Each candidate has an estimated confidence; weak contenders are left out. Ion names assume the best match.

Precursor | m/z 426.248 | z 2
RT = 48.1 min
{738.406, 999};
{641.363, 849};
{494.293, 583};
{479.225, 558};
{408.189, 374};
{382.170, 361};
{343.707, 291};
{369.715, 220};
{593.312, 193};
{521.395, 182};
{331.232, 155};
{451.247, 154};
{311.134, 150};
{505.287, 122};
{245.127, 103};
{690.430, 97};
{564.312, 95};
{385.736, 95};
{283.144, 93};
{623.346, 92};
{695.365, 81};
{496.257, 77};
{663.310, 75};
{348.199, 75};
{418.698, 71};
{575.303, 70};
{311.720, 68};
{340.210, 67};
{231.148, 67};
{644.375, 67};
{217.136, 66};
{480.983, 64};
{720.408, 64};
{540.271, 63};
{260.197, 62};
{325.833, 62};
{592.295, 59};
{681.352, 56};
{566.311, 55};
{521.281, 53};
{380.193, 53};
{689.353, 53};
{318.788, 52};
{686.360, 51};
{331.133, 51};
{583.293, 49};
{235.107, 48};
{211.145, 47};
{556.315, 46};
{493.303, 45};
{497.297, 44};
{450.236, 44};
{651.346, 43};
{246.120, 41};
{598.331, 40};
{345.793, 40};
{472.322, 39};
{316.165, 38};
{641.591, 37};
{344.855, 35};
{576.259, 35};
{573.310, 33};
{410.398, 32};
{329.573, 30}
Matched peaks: b2 = 211.145 | y2 = 260.197 | y3 = 331.232 | y6^2 = 369.715 | int. PFY = 408.189 | int. PFYA = 479.225 | y4 = 494.293 | b4 = 521.281 | y5 = 641.363 | y6 = 738.406
Putative IDs:
#1 IPFYAIK, 0.98
Elemental formula: C44H66N8O9 | Calculated monoisotopic mass: 850.4953 Da | Explained intensity: 48% | Backbone bonds with an ion: 5 of 6 | Precursor neutral mass: 850.481 Da | Order not shown by the fragments: I6-K7

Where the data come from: The digestion used trypsin. Instrument | timsTOF Pro.